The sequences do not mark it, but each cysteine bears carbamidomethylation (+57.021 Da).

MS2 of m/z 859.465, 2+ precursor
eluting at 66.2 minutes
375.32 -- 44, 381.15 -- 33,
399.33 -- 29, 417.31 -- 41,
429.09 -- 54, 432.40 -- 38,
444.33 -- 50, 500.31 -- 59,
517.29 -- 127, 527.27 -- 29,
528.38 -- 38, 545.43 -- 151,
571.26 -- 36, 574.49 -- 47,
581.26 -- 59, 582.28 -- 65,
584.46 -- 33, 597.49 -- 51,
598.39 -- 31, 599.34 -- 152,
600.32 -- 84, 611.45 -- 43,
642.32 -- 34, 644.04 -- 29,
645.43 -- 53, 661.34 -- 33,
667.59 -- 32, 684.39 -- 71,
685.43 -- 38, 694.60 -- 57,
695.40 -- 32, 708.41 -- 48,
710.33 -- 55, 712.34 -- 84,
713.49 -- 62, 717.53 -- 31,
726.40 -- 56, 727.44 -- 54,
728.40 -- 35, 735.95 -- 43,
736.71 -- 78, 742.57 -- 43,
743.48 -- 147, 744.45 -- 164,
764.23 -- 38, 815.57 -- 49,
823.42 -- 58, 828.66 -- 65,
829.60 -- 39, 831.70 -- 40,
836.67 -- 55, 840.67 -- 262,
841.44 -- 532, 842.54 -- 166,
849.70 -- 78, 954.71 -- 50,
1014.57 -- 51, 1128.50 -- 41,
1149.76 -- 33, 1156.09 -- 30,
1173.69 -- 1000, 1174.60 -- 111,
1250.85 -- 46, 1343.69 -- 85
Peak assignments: 574.49 (y6); 661.34 (y7 +S); 1173.69 (y12); 1343.69 (y14 +GL); 375.32 (b3 +FVQ); 432.40 (b4 +G); 545.43 (b5 +L); 642.32 (b6 +P); 744.45 (y8-H2O); 527.27 (b5-H2O); 528.38 (b5-NH3); 517.29 (a5); 1174.60 (y12 isotope)
Proposed sequence: FVQGLPLNSTSATGAVR, very high, 99%
Formula: C75H124N22O24
Monoisotopic mass: 1716.9159 Da
Bonds covered: 6 of 16
Protein's organism: Myxococcus xanthus
Observed mass: 1716.915 Da
Peptide ends: one end was not made by the enzyme
Residues whose order the peaks leave open: F1-Q3, L7-T10, A12-R17

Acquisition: Species: Myxococcus xanthus DK 1622. Sample conditions: strain: DK1622; material: colony cells from interaction zone; medium: CTT agar (1.5%); pairing: wild type with wild type (non-boundary); genotype: wild type. The peptides come from proteins digested with trypsin. Run on LTQ Orbitrap Velos, fragmented with CID. Fragments were measured at unit resolution, so match them within 0.5 m/z.